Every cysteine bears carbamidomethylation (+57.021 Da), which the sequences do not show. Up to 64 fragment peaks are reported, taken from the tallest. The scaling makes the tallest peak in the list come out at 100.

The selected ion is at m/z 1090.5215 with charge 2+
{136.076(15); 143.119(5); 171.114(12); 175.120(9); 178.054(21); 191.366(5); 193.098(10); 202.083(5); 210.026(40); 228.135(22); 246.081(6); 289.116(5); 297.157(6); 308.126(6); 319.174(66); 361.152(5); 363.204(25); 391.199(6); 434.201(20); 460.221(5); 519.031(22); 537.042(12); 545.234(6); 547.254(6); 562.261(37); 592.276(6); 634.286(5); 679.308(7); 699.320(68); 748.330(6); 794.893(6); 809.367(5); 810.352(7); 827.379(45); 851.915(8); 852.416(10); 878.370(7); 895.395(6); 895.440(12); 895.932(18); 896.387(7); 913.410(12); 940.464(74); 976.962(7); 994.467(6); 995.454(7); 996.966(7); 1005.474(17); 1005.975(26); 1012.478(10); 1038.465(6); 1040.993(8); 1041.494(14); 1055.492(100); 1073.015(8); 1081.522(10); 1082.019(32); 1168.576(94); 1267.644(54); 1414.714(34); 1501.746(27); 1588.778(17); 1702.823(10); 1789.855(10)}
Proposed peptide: VAGYSNSSFVIDLQHQDGSR
Confidence: almost certain
PTMs: none | Formula: C93H142N28O33 | Mass error: -0.4 ppm | Share of listed intensity explained: 85% | Cleavages seen: 18 of 19 | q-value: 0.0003 | Protein match: S-layer protein (KsCSTR_09970, A0A6G7GLF5) | Position in protein: 563-582 | Protein's organism: Kuenenia stuttgartiensis | Observed mass: 2179.028 Da
Fragment ions:
175.120 y1
319.174 y3
434.201 y4
562.261 y5
699.320 y6
827.379 y7
940.464 y8
1055.492 y9
1168.576 y10
1267.644 y11
1414.714 y12
1501.746 y13
1588.778 y14
794.893 y14^2
1702.823 y15
851.915 y15^2
1789.855 y16
976.962 y17^2
1005.474 y18^2
1040.993 y19^2
171.114 b2
228.135 b3
391.199 b4
592.276 b6
679.308 b7
913.410 b9
1012.478 b10
545.234 y5-17
809.367 y7-18
810.352 y7-17
1038.465 y9-17
996.966 y18-17^2
460.221 b5-18
748.330 b8-18
895.395 b9-18
896.387 b9-17
994.467 b10-18
995.454 b10-17
143.119 a2
363.204 a4
1081.522 precursor-18^2
1082.019 precursor-17^2
202.083 int(SN)
289.116 int(SNS)
308.126 int(GYS)
136.076 imm. Y
852.416 y15^2 isotope
1005.975 y18^2 isotope
1041.494 y19^2 isotope

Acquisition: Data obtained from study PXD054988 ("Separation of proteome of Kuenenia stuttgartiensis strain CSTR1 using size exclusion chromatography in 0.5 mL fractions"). The sample was sourced from Candidatus Kuenenia stuttgartensis. The sample: run type: fraction series; strain: CSTR1; material: cell extract; extract: size exclusion fraction F3 (0.5 mL); fraction: F3. Peptides were generated by digestion with trypsin. The instrument in this experiment was Orbitrap Fusion; ions were fragmented by HCD.